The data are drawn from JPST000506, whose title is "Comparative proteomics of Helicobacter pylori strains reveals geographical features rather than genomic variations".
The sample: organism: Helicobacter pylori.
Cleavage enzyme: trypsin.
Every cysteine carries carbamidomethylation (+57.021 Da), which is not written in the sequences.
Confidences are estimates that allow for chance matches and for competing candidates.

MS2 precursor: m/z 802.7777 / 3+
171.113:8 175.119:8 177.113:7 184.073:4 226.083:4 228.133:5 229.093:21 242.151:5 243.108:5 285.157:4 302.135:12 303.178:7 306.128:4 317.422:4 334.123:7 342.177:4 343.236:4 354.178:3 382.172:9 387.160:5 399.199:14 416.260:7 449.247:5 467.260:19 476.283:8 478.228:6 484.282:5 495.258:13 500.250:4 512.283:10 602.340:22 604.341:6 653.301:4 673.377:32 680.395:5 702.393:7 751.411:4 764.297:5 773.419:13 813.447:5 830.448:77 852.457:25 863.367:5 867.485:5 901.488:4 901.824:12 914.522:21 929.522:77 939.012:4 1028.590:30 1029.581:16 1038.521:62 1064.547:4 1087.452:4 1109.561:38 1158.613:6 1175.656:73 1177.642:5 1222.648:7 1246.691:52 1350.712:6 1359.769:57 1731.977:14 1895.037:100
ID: GLNNIYTATVLAFVVGAQEAAKR
Confidence: 99%
Modified residues: none; Chemical formula: C108H176N30O32; Error: +1.9 ppm; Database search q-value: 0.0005; Precursor neutral mass: 2405.311 Da; Residues whose order the peaks leave open: G1-L2, T7-V10, Q18-K22
Assignments: 171.113 is b2 | 175.119 is y1 | 228.133 is LN internal | 229.093 is NN internal | 285.157 is b3 | 342.177 is LNN internal | 382.172 is b4-17 | 399.199 is b4 | 449.247 is IYTA internal | 484.282 is a5 | 495.258 is b5-17 | 512.283 is b5 | 680.395 is y13(2+) | 702.393 is y6 | 773.419 is y7 | 830.448 is y8 | 929.522 is y9 | 939.012 is y18-18(2+) | 1028.590 is y10 | 1029.581 is y10 13C | 1175.656 is y11 | 1246.691 is y12 | 1359.769 is y13 | 1731.977 is y17 | 1895.037 is y18